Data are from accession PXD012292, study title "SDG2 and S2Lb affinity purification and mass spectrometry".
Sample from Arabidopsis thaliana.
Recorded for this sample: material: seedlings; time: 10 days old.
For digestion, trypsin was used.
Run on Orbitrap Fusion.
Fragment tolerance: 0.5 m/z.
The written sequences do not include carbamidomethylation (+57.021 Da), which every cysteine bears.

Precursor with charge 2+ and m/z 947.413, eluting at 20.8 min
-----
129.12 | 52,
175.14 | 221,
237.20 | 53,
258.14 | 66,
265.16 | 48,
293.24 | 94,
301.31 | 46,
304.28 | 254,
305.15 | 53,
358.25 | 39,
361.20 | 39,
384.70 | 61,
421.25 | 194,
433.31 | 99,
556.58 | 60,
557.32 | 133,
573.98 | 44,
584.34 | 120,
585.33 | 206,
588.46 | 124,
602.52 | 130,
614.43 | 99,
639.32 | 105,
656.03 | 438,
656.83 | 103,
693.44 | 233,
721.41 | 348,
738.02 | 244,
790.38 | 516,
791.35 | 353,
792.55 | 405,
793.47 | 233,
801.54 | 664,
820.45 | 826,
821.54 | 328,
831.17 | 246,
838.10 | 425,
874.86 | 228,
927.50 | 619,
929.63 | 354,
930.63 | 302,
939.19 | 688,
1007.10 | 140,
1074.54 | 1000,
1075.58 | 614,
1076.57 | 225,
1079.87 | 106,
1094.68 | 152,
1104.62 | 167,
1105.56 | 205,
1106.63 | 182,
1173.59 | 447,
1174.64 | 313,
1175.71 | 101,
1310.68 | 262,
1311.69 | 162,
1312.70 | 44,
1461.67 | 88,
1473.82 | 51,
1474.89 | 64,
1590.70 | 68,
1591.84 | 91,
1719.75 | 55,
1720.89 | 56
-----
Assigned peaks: y1 175.14, y2 304.28, y3 433.31, y7 790.38, y8 927.50, y9 1074.54, y10 1173.59, y11 1310.68, y11^2 656.03, y12 1473.82, y13^2 801.54, b2 293.24, b3 421.25, b4 584.34, b5 721.41, b6 820.45, b8 1104.62, b12 1461.67, b13 1590.70, b14 1719.75, a2 265.16, a5 693.44, y13-H2O^2 or a6 792.55, b6 13C 821.54, y9 13C 1075.58, y10 13C 1174.64, y11 13C 1311.69, b14 13C 1720.89
What it could be:
- YEQYHVFHGGNEEER (confident, 99%)
Mods: none
Formula: C83H112N24O28
Monoisotopic mass: 1892.8078 Da
Share of listed intensity explained: 60%